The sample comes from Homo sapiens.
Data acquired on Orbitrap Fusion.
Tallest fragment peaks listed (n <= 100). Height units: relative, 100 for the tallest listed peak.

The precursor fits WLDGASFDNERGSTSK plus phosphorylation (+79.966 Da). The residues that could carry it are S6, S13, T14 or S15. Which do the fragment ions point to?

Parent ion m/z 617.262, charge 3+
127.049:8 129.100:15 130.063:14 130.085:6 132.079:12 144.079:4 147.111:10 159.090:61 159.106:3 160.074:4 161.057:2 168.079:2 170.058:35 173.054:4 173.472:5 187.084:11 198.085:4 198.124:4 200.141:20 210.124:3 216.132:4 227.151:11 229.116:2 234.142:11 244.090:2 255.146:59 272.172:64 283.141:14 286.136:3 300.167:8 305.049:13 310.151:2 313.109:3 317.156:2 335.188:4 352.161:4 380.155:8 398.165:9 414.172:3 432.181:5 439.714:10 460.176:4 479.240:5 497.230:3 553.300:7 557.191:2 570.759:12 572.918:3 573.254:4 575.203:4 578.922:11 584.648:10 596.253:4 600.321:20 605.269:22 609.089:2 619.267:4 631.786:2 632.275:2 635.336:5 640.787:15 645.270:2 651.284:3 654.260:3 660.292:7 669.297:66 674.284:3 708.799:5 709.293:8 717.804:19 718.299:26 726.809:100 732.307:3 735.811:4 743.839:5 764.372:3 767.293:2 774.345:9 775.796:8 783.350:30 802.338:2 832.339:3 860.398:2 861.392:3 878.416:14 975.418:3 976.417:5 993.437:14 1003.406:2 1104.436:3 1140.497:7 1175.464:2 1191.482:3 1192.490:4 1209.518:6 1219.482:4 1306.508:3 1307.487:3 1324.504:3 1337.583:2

The assignment to S6 agrees with y10++ at 570.759, y8 at 878.416 and y9 at 993.437, while the assignment to S13 does not. The fragment evidence, y10++ at 570.759, y8 at 878.416 and y9 at 993.437, agrees with S6 but not with T14. y10++ at 570.759, y8 at 878.416 and y9 at 993.437 will fit S6 but will not fit S15. The modification sits at S6, so the peptide is WLDGAS(+79.97)FDNERGSTSK.

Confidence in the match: 0.99
Ions assigned:
y1-H2O 129.100
y1-NH3 130.085
y1 147.111
imm(W) 159.090
int(DG) 173.054
y2-H2O 216.132
int(LD) 229.116
y2 234.142
int(NE) 244.090
a2 272.172
int(LDG) 286.136
b2 300.167
y3 335.188
y8++ 439.714
y5 479.240
y9++ 497.230
y10++ 570.759
y11-H3PO4++ 605.269
y6 635.336
y12-H3PO4++ 640.787
y11++ 654.260
y13-H3PO4++ 669.297
b13-H3PO4++ 709.293
y13++ 718.299
y14-H3PO4++ 726.809
y7 764.372
y14-NH3++ 767.293
y14++ 775.796
y15-H3PO4++ 783.350
y15++ 832.339
y8-H2O 860.398
y8-NH3 861.392
y8 878.416
y9-H2O 975.418
y9-NH3 976.417
y9 993.437
y10 1140.497
y11-H3PO4 1209.518
y11 1307.487
y13-H3PO4 1337.583